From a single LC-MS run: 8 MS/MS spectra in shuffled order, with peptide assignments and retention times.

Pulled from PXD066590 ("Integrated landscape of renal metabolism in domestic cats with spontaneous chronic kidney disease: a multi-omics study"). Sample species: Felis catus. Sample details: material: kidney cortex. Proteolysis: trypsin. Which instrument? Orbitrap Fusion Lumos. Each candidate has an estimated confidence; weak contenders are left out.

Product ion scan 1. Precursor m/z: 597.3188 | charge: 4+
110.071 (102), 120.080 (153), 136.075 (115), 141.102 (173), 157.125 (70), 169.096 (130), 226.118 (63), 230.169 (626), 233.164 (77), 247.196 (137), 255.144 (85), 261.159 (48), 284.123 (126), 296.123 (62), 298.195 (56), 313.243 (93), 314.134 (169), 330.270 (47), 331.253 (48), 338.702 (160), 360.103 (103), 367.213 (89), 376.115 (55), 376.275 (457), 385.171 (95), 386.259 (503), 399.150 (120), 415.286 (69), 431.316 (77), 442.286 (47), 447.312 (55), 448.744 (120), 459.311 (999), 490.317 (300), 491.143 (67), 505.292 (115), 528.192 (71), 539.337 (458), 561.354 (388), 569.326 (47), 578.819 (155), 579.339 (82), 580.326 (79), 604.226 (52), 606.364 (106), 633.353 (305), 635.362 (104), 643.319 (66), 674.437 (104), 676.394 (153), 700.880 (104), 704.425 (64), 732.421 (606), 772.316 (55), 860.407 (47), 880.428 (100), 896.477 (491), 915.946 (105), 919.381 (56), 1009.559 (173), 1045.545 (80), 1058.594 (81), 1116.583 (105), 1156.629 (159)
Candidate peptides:
#1 TK[+229.1629]PADDEMLFIYGHYK[+229.1629]	very strong
Ions assigned: 459.311 [b2+], 230.169 [cleaved tag], 896.477 [y5+], 539.337 [y2+], 376.275 [y1+], 141.102 [internal PA-CO], 1009.559 [y6+], 338.702 [y3++], 1156.629 [y7+], 578.819 [y7++], 676.394 [y3+], 120.080 [immonium F], 169.096 [internal PA], 284.123 [internal PAD], 448.744 [y5++], 399.150 [internal PADD], 136.075 [immonium Y], 915.946 [y13++], 700.880 [y9++], 635.362 [y8++], 360.103 [internal DDE], 110.071 [immonium H], 880.428 [y12++], 367.213 [y4++], 233.164 [internal LF-CO], 431.316 [a2+], 528.192 [internal PADDE], 491.143 [internal DDEM], 643.319 [y14+++], 376.115 [internal DEM], 261.159 [internal LF], 442.286 [b2-NH3+]
tR = 104.5 min

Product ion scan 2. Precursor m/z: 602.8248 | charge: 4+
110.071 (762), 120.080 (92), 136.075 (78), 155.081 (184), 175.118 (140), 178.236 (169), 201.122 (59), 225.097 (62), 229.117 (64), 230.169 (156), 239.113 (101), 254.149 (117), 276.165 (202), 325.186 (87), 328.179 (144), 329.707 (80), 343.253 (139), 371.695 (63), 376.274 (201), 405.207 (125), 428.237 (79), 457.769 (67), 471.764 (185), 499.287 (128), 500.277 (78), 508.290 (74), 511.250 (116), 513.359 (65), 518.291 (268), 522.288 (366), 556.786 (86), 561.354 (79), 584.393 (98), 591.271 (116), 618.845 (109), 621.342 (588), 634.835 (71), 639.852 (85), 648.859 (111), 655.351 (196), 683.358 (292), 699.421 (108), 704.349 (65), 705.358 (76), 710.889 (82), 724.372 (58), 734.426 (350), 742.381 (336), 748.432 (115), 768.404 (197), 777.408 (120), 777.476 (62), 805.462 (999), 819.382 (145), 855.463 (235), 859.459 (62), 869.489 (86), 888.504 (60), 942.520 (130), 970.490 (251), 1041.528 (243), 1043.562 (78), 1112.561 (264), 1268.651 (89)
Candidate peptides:
#1 [+229.1629]-LYDIAHTPGVAADLSHIETR	very strong
Ions assigned: 805.462 [b5+], 110.071 [immonium H], 621.342 [b3+], 522.288 [b7++], 734.426 [b4+], 742.381 [y6+], 683.358 [y13++], 518.291 [y4+], 1112.561 [y10+], 970.490 [y8+], 1041.528 [y9+], 855.463 [y7+], 276.165 [y2+], 768.404 [b13-H2O++], 655.351 [y5+], 471.764 [b6++], 155.081 [internal PG], 230.169 [cleaved tag], 328.179 [y5++], 175.118 [y1+], 343.253 [b1+], 942.520 [b6+], 405.207 [y3+], 777.408 [b13++], 254.149 [internal PGV], 511.250 [internal PGVAAD], 648.859 [b10++], 239.113 [internal HT], 1268.651 [y12+], 325.186 [internal PGVA], 556.786 [y10++], 639.852 [b10-H2O++], 710.889 [b12-H2O++], 428.237 [y7++], 1043.562 [b7+], 136.075 [immonium Y], 500.277 [y4-H2O+], 634.835 [y12++], 229.117 [internal DI], 371.695 [y6++], 225.097 [internal SH], 201.122 [internal LS], 724.372 [y6-H2O+]
tR = 115.5 min

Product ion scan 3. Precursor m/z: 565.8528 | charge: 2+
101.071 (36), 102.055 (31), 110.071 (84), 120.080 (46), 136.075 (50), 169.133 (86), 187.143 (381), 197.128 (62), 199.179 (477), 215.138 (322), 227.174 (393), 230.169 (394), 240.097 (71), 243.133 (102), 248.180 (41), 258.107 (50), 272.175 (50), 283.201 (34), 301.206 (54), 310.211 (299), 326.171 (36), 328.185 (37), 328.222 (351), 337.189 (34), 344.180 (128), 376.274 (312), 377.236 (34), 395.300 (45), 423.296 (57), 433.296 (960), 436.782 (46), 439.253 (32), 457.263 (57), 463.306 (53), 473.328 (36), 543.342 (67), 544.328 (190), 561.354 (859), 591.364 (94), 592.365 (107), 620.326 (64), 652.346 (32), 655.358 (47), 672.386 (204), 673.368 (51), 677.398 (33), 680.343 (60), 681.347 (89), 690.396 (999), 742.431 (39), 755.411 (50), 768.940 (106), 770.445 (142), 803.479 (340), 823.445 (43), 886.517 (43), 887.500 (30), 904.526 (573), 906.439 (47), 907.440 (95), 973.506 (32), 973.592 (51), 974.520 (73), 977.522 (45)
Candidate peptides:
#1 LITLEQGK[+229.1629]	very strong
Ions assigned: 690.396 [y4+], 433.296 [y2+], 561.354 [y3+], 904.526 [y6+], 199.179 [a2+], 230.169 [cleaved tag], 227.174 [b2+], 187.143 [internal IT-CO], 328.222 [b3+], 803.479 [y5+], 215.138 [internal IT], 376.274 [y1+], 310.211 [b3-H2O+], 672.386 [y4-H2O+], 544.328 [y3-NH3+], 344.180 [internal TLE], 243.133 [internal LE], 240.097 [internal EQ-H2O], 543.342 [y3-H2O+], 197.128 [internal IT-H2O], 423.296 [b4-H2O+], 457.263 [internal ITLE], 673.368 [y4-NH3+], 258.107 [internal EQ], 886.517 [y6-H2O+], 101.071 [immonium Q], 326.171 [internal TLE-H2O], 337.189 [y4-NH3++], 102.055 [immonium E], 887.500 [y6-NH3+]
tR = 42.6 min

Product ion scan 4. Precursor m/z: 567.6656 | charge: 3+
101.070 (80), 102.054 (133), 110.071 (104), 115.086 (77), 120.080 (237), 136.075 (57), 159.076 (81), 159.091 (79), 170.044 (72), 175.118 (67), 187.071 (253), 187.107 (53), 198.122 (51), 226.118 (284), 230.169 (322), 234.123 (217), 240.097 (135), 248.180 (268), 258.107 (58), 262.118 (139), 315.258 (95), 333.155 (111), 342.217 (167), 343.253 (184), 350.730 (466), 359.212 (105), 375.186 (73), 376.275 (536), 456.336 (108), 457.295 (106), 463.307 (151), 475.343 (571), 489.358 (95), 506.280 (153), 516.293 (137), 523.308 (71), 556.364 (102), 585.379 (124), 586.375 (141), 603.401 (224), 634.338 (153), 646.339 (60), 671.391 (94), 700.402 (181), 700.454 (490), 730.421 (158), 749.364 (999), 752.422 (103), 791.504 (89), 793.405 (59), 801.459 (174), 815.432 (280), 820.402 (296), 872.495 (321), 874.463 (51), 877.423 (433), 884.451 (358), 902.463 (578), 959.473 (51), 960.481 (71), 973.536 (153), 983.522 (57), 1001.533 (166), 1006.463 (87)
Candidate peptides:
#1 [+229.1629]-ILEDN[+0.9840]SVPQVK[+229.1629]	very strong
Ions assigned: 902.463 [b6+], 475.343 [y2+], 376.275 [y1+], 700.454 [y4+], 350.730 [y4++], 884.451 [b6-H2O+], 230.169 [cleaved tag], 815.432 [b5+], 603.401 [y3+], 343.253 [b1+], 700.402 [b4+], 342.217 [y4-NH3++], 1001.533 [b7+], 973.536 [a7+], 586.375 [y3-NH3+], 102.054 [immonium E], 585.379 [b3+], 456.336 [b2+], 315.258 [a1+], 101.070 [immonium Q], 983.522 [b7-H2O+], 874.463 [a6+]
tR = 109.9 min

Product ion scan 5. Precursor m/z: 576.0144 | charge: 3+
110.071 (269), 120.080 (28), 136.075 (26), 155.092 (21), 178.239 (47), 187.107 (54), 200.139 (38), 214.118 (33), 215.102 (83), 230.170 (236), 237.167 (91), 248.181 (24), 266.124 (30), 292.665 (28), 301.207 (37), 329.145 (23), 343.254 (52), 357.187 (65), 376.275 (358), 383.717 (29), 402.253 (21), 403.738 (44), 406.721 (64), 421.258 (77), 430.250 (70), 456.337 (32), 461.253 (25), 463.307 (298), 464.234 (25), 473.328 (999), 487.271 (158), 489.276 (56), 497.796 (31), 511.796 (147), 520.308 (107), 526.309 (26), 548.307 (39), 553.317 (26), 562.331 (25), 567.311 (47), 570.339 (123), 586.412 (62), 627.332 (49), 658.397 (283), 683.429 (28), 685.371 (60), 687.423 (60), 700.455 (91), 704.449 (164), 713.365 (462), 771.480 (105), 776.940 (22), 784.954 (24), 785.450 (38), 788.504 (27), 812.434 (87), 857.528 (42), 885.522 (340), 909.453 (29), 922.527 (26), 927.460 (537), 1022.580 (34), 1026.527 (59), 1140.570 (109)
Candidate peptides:
#1 [+229.1629]-LLSDLNHQISK[+229.1629]	very strong
Ions assigned: 376.275 [y1+], 885.522 [b6+], 463.307 [y2+], 658.397 [b4+], 110.071 [immonium H], 230.170 [cleaved tag], 704.449 [y4+], 511.796 [b7++], 570.339 [precursor-NH3+++], 771.480 [b5+], 421.258 [y5++], 687.423 [y4-NH3+], 343.254 [b1+], 627.332 [y9-NH3++], 567.311 [b8-NH3++], 857.528 [a6+], 1022.580 [b7+], 456.337 [b2+], 526.309 [y7-NH3++]
tR = 97.7 min

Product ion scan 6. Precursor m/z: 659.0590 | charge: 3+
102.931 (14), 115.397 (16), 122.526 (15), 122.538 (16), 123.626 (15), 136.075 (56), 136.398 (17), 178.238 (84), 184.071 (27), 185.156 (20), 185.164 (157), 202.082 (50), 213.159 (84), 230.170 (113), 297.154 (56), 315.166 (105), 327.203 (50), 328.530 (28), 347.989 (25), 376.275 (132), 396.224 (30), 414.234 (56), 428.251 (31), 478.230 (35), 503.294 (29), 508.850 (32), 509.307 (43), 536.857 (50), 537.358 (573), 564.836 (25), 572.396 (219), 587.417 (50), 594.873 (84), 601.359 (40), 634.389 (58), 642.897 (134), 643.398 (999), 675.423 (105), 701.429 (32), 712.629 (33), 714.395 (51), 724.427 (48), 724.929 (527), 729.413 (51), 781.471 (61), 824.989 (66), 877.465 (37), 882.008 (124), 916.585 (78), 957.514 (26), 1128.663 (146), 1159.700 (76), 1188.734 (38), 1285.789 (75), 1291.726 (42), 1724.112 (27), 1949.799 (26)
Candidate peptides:
#1 LVNSLYPDGSK[+229.1629]PVK[+229.1629]	very strong
Ions assigned: 643.398 [y8++], 537.358 [y6++], 724.929 [y9++], 572.396 [y3+], 185.164 [a2+], 376.275 [y1+], 882.008 [y12++], 230.170 [cleaved tag], 315.166 [internal NSL], 213.159 [b2+], 594.873 [y7++], 1285.789 [y8+], 824.989 [y11++], 781.471 [y10++], 634.389 [y8-H2O++], 136.075 [immonium Y], 414.234 [b4+], 297.154 [internal NSL-H2O], 714.395 [internal PDGSK[+229.1629]], 327.203 [b3+], 202.082 [internal NS], 509.307 [b5-H2O+], 1188.734 [y7+], 478.230 [internal NSLY], 508.850 [y5++], 396.224 [b4-H2O+], 184.071 [internal NS-H2O]
tR = 55.5 min

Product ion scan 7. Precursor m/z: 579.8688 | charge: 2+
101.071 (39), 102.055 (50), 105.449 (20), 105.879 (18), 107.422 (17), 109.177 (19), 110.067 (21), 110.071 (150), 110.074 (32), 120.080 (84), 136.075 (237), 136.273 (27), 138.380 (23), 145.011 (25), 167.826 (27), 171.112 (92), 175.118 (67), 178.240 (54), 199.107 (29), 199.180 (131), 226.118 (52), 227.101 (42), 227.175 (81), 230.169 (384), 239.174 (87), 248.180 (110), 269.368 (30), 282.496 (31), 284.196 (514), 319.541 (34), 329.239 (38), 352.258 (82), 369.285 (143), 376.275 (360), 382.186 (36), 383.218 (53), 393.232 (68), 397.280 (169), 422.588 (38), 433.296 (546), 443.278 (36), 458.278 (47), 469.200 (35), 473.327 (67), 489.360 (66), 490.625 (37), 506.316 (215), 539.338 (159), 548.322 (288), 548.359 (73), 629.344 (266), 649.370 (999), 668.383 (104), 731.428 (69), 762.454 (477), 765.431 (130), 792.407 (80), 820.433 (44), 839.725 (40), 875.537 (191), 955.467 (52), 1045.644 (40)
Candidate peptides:
#1 VAIIITDGK[+229.1629]	very strong
Ions assigned: 649.370 [y4+], 433.296 [y2+], 284.196 [b3+], 762.454 [y5+], 230.169 [cleaved tag], 376.275 [y1+], 548.322 [y3+], 875.537 [y6+], 397.280 [b4+], 369.285 [a4+], 199.180 [internal II-CO], 171.112 [b2+], 227.175 [internal II]
tR = 89.0 min

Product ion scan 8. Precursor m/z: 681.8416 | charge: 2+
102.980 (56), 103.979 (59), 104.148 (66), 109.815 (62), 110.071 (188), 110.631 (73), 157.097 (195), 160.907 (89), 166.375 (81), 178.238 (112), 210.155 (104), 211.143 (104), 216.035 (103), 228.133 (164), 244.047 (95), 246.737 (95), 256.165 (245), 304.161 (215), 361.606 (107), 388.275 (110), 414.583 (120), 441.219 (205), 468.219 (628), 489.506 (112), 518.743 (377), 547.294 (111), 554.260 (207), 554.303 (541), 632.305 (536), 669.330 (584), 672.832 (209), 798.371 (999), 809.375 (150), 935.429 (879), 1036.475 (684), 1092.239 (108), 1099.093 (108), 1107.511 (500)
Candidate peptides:
#1 VGVATHEDIHRE	very strong
Ions assigned: 798.371 [y6+], 935.429 [y7+], 1036.475 [y8+], 468.219 [y7++], 669.330 [y5+], 554.303 [y4+], 632.305 [y11++], 1107.511 [y9+], 518.743 [y8++], 256.165 [b3+], 304.161 [y2+], 672.832 [precursor-H2O++], 554.260 [y9++], 441.219 [y3+], 157.097 [b2+], 110.071 [immonium H], 228.133 [internal GVA], 809.375 [b8+], 547.294 [b6-H2O+]
tR = 16.6 min